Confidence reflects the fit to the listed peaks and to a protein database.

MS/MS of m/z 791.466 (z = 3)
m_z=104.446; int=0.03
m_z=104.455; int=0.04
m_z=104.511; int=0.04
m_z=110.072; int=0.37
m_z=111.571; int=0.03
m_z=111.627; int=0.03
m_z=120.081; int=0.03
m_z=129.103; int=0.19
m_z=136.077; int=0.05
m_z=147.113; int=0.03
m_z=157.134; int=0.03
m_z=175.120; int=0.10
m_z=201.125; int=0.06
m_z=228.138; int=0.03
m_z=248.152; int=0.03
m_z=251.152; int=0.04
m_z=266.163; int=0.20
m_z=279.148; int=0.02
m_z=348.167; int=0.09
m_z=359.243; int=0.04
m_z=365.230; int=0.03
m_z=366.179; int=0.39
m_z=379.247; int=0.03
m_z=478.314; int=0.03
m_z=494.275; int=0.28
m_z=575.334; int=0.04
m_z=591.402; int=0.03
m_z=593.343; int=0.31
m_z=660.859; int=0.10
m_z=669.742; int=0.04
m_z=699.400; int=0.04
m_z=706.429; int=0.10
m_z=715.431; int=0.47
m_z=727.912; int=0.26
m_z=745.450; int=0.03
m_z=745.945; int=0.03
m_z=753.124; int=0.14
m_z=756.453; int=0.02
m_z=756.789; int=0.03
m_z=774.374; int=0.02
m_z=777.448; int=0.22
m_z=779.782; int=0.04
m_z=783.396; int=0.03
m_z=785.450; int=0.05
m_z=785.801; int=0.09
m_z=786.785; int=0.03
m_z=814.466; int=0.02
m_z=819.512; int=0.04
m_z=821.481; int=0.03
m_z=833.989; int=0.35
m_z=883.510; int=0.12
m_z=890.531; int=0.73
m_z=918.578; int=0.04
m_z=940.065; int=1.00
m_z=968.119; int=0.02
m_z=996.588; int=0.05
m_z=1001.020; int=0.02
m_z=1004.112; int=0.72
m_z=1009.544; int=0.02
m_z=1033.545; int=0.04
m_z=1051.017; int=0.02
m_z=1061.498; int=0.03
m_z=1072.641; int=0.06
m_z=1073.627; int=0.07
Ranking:
  DIHKVILVGGSTRIPAVQEAIR 50%
  DIHKVLLVGGSTRIPAVQEAIR 50%
Identified fragments for the first candidate:
  110.072 immonium H
  175.120 y1
  201.125 a2
  228.138 int. VQ
  251.152 int. IH
  266.163 int. HK
  348.167 b3-H2O
  359.243 y3
  365.230 int. HKV
  366.179 b3
  379.247 int. IHK
  478.314 int. IHKV
  494.275 b4
  575.334 b5-H2O
  593.343 b5
  669.742 y19 3+
  699.400 y13 2+
  706.429 b6
  715.431 y20 3+
  727.912 y14 2+
  745.450 b14 2+
  753.124 y21 3+
  777.448 y15 2+
  819.512 b7
  833.989 y16 2+
  883.510 y8
  890.531 y17 2+
  918.578 b8
  940.065 y18 2+
  996.588 y9
  1004.112 y19 2+
  1072.641 y20 2+

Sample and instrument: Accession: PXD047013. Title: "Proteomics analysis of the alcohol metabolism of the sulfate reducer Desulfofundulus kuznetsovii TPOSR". The sample was sourced from Desulfofundulus sp. TPOSR. Sample conditions: strain: TPOSR (DSM 110707); genome: GCF_011393055.1; material: cells; treatment: lactate (20 mM) as electron donor; time: mid-exponential phase. Proteins were digested with trypsin. Acquisition: HCD on Orbitrap Exploris 480.